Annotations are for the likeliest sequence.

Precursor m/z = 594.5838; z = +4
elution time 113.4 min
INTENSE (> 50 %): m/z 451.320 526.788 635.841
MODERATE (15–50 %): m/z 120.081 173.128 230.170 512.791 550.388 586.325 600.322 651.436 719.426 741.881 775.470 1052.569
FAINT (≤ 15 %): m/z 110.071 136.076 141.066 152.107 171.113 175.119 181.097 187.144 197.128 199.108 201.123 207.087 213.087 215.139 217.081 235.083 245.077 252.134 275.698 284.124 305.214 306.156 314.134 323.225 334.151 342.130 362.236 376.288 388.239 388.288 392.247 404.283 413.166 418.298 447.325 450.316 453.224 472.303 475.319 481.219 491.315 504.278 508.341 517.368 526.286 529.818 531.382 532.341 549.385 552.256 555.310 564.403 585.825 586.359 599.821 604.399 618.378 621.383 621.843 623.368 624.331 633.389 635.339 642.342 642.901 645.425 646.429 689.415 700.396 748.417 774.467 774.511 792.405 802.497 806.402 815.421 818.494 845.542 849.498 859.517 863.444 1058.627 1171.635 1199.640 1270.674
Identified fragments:
- 451.320: y1+
- 550.388: y2+
- 275.698: y2++
- 651.436: y3+
- 404.283: b1+
- 491.315: b2+
- 604.399: b3+
- 719.426: b4+
- 818.494: b5+
- 1052.569: b7+
- 526.788: b7++
- 1199.640: b8+
- 600.322: b8++
- 1270.674: b9+
- 635.841: b9++
- 741.881: b11++
- 806.402: b12++
- 376.288: a1+
- 1171.635: a8+
- 173.128: int(SL-CO)
- 187.144: int(LT-CO)
- 197.128: int(LT-H2O)
- 201.123: int(SL)
- 207.087: int(N(-nh3)H-CO)
- 213.087: int(PD)
- 215.139: int(LT)
- 217.081: int(DE-CO)
- 235.083: int(N(-nh3)H)
- 245.077: int(DE)
- 284.124: int(APD)
- 334.151: int(VN(-nh3)H)
- 342.130: int(PDE)
- 413.166: int(APDE)
- 453.224: int(HFAP)
- 481.219: int(VN(-nh3)HF)
- 110.071: Imm-H
- 120.081: Imm-F
- 305.214: cleaved tag
Match: (tmtpro)-VSLDVN(-nh3)HFAPDELTVK(tmtpro), 75%
Precursor neutral mass: 2374.306 Da

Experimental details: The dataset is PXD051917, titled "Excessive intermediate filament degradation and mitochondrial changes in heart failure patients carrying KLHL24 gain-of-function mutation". The sample comes from Homo sapiens. The proteins had been digested by trypsin. Precursors were fragmented using HCD; instrument: Orbitrap Exploris 480.